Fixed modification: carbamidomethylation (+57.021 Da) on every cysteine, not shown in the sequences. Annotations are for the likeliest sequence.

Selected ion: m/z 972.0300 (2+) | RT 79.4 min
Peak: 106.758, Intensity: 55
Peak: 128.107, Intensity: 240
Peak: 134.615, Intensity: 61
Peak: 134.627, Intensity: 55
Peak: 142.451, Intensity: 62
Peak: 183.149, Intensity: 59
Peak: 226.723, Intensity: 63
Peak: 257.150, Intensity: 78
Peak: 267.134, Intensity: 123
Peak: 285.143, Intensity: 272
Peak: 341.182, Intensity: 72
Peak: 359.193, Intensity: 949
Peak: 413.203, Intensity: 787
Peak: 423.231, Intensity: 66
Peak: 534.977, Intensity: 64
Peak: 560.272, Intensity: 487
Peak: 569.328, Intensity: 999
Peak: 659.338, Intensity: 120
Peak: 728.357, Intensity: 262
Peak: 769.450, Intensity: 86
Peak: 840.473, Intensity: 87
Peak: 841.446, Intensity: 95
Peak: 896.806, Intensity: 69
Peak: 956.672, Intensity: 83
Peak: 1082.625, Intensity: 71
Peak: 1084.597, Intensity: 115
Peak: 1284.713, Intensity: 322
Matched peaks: 128.107: a1, 257.150: a2, 267.134: b2-H2O, 285.143: b2, 341.182: y3-H2O, 359.193: y3, 413.203: b3, 560.272: b4, 569.328: y5, 659.338: b5, 728.357: b6-H2O, 769.450: y7, 840.473: y8, 841.446: b7-H2O, 1084.597: y10, 1284.713: y12
Best hit: [Acetyl]-LEQFVSILMASIPLPDK
Reliability: 90%
Modified residues: acetylation on the N-terminus
Elemental formula: C90H147N19O26S
Explained intensity: 88%
Cleavages seen: 9 of 16
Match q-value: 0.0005
Species: Homo sapiens
Order not shown by the fragments: L1-E2, S6-I7, L8-M9, S11-I12, P13-L14, P15-K17

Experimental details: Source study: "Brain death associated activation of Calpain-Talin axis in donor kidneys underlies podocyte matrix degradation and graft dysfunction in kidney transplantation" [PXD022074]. Sample organism: Homo sapiens. The protease here was trypsin. The peptides were measured on Q Exactive HF.